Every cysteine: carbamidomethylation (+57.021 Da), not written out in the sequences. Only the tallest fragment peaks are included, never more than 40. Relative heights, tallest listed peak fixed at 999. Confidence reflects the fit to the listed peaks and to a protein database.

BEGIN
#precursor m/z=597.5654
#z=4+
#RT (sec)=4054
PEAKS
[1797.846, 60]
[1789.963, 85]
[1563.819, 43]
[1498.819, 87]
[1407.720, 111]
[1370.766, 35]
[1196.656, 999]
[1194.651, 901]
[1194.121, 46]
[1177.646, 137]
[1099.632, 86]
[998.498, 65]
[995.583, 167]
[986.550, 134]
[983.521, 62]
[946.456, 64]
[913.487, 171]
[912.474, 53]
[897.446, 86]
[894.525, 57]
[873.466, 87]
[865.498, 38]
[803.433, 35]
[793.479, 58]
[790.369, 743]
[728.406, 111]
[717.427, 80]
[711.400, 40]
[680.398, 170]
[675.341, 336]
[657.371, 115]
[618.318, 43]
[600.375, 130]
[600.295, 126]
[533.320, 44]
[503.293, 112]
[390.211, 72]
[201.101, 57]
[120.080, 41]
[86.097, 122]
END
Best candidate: VTISKENTIIVDGAGVDGDIQSR
ID confidence: very high, 99%
Chemical formula: C100H171N29O38
Monoisotopic mass: 2386.2340 Da
Precursor mass error: -0.6 ppm
Explained intensity: 35%
Backbone bonds with an ion: 12 of 22
Protein match: Chaperonin GroEL (groL, A0A7Z6MXZ9)
Protein positions: 323-345
Marked peaks: 86.097: imm L/I, 390.211: y3, 503.293: y4, 618.318: y5, 657.371: b12 2+, 675.341: y6, 790.369: y7, 873.466: b8, 946.456: y9, 986.550: b9, 1099.632: b10, 1194.121: precursor 2+, 1370.766: b13, 1498.819: b15

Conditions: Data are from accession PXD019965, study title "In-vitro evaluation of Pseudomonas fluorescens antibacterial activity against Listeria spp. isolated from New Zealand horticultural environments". The sample comes from Pseudomonas fluorescens. Recorded for this sample: material: cells; medium: BHI broth; time: 24 h growth; extract: whole-cell lysate, tryptic digest. The digesting enzyme was trypsin. These spectra were measured on TripleTOF 6600.